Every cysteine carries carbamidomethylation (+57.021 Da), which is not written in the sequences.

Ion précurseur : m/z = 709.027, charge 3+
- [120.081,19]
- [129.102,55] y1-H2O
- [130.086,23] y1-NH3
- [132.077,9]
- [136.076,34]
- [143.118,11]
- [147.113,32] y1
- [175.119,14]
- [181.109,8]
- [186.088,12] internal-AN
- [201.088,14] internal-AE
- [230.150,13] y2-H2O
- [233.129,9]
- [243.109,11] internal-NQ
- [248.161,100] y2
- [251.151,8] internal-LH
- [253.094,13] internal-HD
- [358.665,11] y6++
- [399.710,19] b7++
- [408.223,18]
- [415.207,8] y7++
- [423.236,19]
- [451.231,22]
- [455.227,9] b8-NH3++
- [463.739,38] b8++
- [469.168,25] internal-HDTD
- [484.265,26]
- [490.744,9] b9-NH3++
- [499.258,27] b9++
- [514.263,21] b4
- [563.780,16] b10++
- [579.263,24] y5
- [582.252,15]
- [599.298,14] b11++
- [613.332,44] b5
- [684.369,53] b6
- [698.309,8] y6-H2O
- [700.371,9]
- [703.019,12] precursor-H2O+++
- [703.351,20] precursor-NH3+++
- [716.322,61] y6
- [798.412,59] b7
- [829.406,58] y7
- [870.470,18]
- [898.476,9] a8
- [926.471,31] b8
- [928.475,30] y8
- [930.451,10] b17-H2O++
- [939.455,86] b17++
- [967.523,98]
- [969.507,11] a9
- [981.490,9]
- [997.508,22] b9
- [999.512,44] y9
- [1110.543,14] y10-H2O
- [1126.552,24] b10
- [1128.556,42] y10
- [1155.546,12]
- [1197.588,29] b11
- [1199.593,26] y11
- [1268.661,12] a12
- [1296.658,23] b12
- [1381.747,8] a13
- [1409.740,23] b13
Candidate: ERVEVANQAEAVLHDTDTK
How sure: confident, 98%
Modified residues: none; Elemental formula: C88H145N27O34; Monoisotopic mass: 2124.0447 Da; Intensity explained: 78%; Bond coverage: 13 of 18; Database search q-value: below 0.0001; Protein match: Heat shock protein 70-5 (101742213, I6XKQ0); Neutral mass: 2124.059 Da; Residues whose order the peaks leave open: E1-E4, D15-D17

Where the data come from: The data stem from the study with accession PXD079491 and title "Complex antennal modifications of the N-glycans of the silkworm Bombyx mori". The sample was taken from Bombyx mori. Sample conditions: extract: HILIC glycopeptide enrichment, trypsin in-solution digest. The digestion used trypsin. Mass spectrometer Q Exactive HF, fragmentation HCD.